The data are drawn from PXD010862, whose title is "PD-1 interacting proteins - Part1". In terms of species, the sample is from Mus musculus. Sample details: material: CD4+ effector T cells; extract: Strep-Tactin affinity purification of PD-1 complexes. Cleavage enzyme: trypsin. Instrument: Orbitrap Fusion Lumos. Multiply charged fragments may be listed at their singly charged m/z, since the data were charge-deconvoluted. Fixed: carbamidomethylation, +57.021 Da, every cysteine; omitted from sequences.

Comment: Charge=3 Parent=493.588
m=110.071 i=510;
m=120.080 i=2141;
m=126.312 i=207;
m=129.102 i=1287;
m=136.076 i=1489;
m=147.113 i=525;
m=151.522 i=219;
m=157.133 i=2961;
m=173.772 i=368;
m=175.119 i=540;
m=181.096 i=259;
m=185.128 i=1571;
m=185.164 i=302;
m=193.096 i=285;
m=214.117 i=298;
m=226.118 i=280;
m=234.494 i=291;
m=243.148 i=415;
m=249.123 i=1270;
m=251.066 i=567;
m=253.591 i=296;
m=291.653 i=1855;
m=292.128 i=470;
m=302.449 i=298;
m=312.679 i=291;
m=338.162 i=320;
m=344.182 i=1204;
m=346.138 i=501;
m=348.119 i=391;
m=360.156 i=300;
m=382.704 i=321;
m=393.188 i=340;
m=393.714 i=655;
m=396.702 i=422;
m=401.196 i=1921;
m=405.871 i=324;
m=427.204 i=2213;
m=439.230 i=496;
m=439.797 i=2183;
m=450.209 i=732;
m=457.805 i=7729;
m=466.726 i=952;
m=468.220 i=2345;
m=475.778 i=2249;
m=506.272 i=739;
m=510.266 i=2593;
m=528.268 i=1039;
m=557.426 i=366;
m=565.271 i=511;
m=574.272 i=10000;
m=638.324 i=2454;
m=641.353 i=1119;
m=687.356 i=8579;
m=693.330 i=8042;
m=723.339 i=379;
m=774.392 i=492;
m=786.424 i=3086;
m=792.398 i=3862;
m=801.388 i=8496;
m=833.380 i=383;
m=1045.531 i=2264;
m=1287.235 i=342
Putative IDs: {"ASHTAPQVLFS(+27.99)HR": 0.90}
PTMs: formylation on S11
Calculated mass: 1477.7426 Da
Bond coverage: 7 of 12
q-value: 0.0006
Neutral mass: 1477.742 Da
Residues the ladder does not order: A1-A5, S11-H12
Peak assignments: 574.27 (y4), 687.36 (y5), 693.33 (b7), 792.40 (b8), 786.42 (y6), 468.22 (b5), 427.20 (y3), 120.08 (Imm-F), 344.18 (y5++), 506.27 (y8++), 450.21 (b5-H2O), 393.71 (y6++), 175.12 (y1), 565.27 (b6), 110.07 (Imm-H), 774.39 (b8-H2O), 396.70 (b8++), 338.16 (b7-H2O++), 226.12 (int PQ)